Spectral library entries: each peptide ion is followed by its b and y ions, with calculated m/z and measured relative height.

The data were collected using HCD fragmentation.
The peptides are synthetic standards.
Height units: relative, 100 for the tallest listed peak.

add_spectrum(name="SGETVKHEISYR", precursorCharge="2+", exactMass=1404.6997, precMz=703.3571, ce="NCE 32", mz=[145.0608, 175.1190, 274.1034, 375.1510, 402.7036, 425.2143, 466.7511, 474.2195, 516.2853, 538.2984, 566.8091, 631.3304, 659.8411, 667.3409, 804.3999, 868.4159, 932.4948, 981.5000, 1031.5632, 1132.6110, 1231.5953], intensity=[5, 13, 16, 24, 11, 13, 16, 8, 8, 13, 16, 5, 5, 32, 100, 8, 61, 5, 13, 8, 5], assignment=["b2", "y1", "b3", "b4", "y6^2", "y3", "y7^2", "b5", "y8^2", "y4", "y9^2", "y10^2", "y11^2", "y5", "y6", "b8", "y7", "b9", "y8", "y9", "b11"])

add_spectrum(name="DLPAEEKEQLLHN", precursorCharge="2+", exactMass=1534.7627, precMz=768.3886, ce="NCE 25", mz=[270.1197, 654.3331, 702.3619, 710.8752], intensity=[15, 100, 20, 15], assignment=["y2", "y11^2", "b12^2", "y12^2"])

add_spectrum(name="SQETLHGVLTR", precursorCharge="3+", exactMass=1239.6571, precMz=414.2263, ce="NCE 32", mz=[175.1190, 216.0979, 276.1666, 341.7034, 345.1405, 389.2507, 398.2454, 448.7693, 488.3191, 513.2905, 545.3406, 682.3995, 795.4835, 896.5312], intensity=[15, 26, 3, 75, 5, 24, 9, 8, 12, 11, 100, 36, 6, 3], assignment=["y1", "b2", "y2", "y6^2", "b3", "y3", "y7^2", "y8^2", "y4", "y9^2", "y5", "y6", "y7", "y8"])

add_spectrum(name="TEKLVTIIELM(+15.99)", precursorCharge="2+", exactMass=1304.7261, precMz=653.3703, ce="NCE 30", mz=[166.0532, 231.0975, 279.1373, 359.1925, 393.2420, 408.1799, 449.7840, 472.2766, 514.3054, 521.2640, 571.3450, 634.3480, 672.3926, 735.3957, 785.4767, 898.5608, 1027.6034, 1075.6432, 1140.6875], intensity=[100, 4, 80, 6, 3, 10, 4, 16, 5, 15, 24, 3, 13, 3, 28, 13, 19, 2, 4], assignment=["y1", "b2", "y2", "b3", "b7^2", "y3", "b8^2", "b4", "b9^2", "y4", "b5", "y5", "b6", "y6", "b7", "b8", "b9", "y9", "b10"])

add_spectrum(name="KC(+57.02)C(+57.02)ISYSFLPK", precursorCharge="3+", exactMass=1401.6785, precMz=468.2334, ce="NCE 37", mz=[147.1128, 225.0854, 244.1656, 289.1329, 325.1435, 357.2496, 449.1635, 504.3181, 562.2476, 591.3501, 649.2796, 754.4134, 841.4454], intensity=[17, 2, 100, 8, 7, 14, 23, 8, 8, 16, 5, 5, 2], assignment=["y1", "b3^2", "y2", "b2", "b5^2", "y3", "b3", "y4", "b4", "y5", "b5", "y6", "y7"])

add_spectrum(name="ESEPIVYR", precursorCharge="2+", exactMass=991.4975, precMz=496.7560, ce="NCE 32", mz=[175.1190, 217.0819, 324.1974, 338.1823, 437.2507, 550.3348, 647.3875, 776.4301, 863.4622], intensity=[22, 5, 33, 26, 45, 22, 100, 9, 4], assignment=["y1", "b2", "y5^2", "y2", "y3", "y4", "y5", "y6", "y7"])

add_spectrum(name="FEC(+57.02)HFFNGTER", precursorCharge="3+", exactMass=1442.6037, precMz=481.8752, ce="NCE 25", mz=[175.1190, 203.1082, 277.1183, 287.6076, 288.6404, 304.1616, 361.1418, 362.1747, 405.2092, 434.6760, 435.7089, 437.1489, 462.2307, 491.6974, 504.2383, 520.2082, 574.2078, 576.2736, 584.2537, 648.7750, 721.2762, 723.3420, 868.3447, 870.4105, 1007.4694], intensity=[9, 2, 23, 4, 2, 8, 8, 2, 11, 3, 3, 3, 53, 6, 24, 1, 22, 59, 100, 60, 18, 31, 7, 26, 3], assignment=["y1", "y3^2", "b2", "b4^2", "y5^2", "y2", "b5^2", "y6^2", "y3", "b6^2", "y7^2", "b3", "y4", "b7^2", "y8^2", "b8^2", "b4", "y5", "y9^2", "y10^2", "b5", "y6", "b6", "y7", "y8"])

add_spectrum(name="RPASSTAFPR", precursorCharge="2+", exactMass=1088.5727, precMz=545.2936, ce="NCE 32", mz=[175.1190, 254.1611, 272.1717, 336.1772, 409.7114, 412.2303, 419.2401, 458.2378, 467.2431, 490.2773, 499.2623, 591.3250, 600.3100, 671.3471, 678.3569, 765.3890, 818.4155, 836.4261, 915.4683, 933.4789], intensity=[25, 3, 15, 2, 2, 1, 3, 3, 20, 5, 2, 4, 4, 32, 6, 14, 64, 15, 14, 100], assignment=["y1", "b2", "y2", "b7^2", "b8^2", "b4", "y3", "b9^2", "y9^2", "y4", "b5", "y5", "b6", "b7", "y6", "y7", "b8", "y8", "b9", "y9"])

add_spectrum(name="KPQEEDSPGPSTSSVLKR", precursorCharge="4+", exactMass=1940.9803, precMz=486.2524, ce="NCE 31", mz=[175.1190, 226.1550, 258.1868, 301.7029, 303.2139, 306.6530, 325.5258, 345.2189, 354.2136, 364.1665, 376.8839, 395.7427, 405.8946, 407.6825, 416.2980, 439.2587, 456.2089, 483.2562, 487.7851, 515.3664, 516.2958, 564.8222, 602.3984, 608.3383, 612.2988, 689.4304, 727.3257, 790.4781, 814.3577, 877.5101, 968.4319, 974.5629, 1031.5844], intensity=[17, 16, 2, 3, 10, 3, 32, 6, 8, 5, 76, 11, 2, 8, 23, 20, 1, 9, 98, 9, 100, 83, 18, 5, 16, 28, 50, 25, 62, 27, 6, 5, 9], assignment=["y1", "b2", "y4^2", "y5^2", "y2", "b5^2", "y9^3", "y6^2", "b3", "b6^2", "y11^3", "y7^2", "y12^3", "b7^2", "y3", "y8^2", "b8^2", "b4", "y9^2", "y4", "y10^2", "y11^2", "y5", "y12^2", "b5", "y6", "b6", "y7", "b7", "y8", "b9", "y9", "y10"])

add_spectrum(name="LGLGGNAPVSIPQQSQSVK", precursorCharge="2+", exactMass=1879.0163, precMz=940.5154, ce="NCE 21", mz=[147.1128, 333.2133, 461.2718, 512.2827, 548.3038, 583.3198, 649.3591, 676.3624, 684.8777, 770.4099, 779.4410, 798.9207, 855.4626, 866.4730, 883.9734, 901.4738, 979.5571, 1014.5579, 1101.5898, 1200.6583, 1297.7111, 1332.7271, 1368.7482, 1547.8176], intensity=[2, 3, 1, 4, 5, 18, 3, 2, 1, 3, 12, 7, 5, 5, 2, 100, 44, 6, 15, 1, 40, 2, 6, 1], assignment=["y1", "y3", "y4", "b6", "y5", "b7", "y12^2", "y6", "y13^2", "y15^2", "b9", "y16^2", "y17^2", "b10", "y18^2", "y8", "b11", "y9", "y10", "y11", "y12", "b14", "y13", "b16"])